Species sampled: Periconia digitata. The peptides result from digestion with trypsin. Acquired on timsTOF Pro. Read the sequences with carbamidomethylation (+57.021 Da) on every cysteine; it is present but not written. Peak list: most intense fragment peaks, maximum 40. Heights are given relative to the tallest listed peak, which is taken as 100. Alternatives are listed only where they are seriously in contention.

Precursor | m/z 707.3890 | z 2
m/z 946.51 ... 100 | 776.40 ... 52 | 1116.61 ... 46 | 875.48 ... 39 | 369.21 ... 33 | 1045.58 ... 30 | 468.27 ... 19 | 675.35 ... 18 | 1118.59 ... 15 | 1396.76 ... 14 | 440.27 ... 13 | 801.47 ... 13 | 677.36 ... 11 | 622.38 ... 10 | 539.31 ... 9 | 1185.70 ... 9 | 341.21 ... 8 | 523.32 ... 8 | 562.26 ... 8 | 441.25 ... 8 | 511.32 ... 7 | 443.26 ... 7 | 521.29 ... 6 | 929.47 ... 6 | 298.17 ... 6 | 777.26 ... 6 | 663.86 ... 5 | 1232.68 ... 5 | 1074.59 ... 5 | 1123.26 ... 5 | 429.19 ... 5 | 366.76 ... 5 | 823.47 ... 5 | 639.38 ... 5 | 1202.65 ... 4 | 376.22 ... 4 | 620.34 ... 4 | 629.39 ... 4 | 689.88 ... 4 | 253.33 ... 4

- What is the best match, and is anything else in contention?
  SPIAVAVTLQQMR
Estimated confidence: 99%
Other possibilities: none found

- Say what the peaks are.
  562.26 y4
675.35 y5 +L
776.40 y6 +T
875.48 y7 +V
946.51 y8 +A
1045.58 y9 +V
1116.61 y10 +A
298.17 b3 +SPI
369.21 b4 +A
468.27 b5 +V
539.31 b6 +A
929.47 y8-NH3
521.29 b6-H2O
341.21 a4

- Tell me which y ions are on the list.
  y4, y5, y6, y7, y8, y9 and y10.

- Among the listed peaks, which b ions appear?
  b3, b4, b5 and b6.

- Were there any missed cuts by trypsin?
  No missed cleavages.

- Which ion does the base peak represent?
  Ion: y8. m/z: 946.51. Corresponds to the last 8 residues (AVTLQQMR), charge 1+.